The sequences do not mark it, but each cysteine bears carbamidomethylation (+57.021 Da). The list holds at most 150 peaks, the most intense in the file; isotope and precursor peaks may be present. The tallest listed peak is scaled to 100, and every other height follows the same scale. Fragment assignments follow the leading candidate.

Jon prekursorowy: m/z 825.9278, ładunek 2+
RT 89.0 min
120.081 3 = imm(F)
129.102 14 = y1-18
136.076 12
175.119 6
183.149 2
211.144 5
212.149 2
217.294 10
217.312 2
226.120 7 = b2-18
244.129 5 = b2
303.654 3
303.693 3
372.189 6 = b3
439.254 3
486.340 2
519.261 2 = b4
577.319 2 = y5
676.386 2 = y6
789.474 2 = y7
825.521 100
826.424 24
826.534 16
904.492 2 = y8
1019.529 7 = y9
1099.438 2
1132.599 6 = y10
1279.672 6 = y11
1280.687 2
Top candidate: DKQFLDDIVETSLK (probable)
Calculated mass: 1649.8512 Da; Bond coverage: 8 of 13; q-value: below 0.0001; Protein match: Phosphate import ATP-binding protein PstB 2 (pstB2, Q8DU23); Location: 132-145; Protein's organism: Streptococcus mutans; Observed mass: 1649.841 Da

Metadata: Sample source (organism): Streptococcus mutans serotype C. Sample details: material: cytoplasmic membrane; medium: Terleckyj defined medium; genotype: wild type. Digestion enzyme: trypsin. The experiment used Q Exactive HF as its mass spectrometer.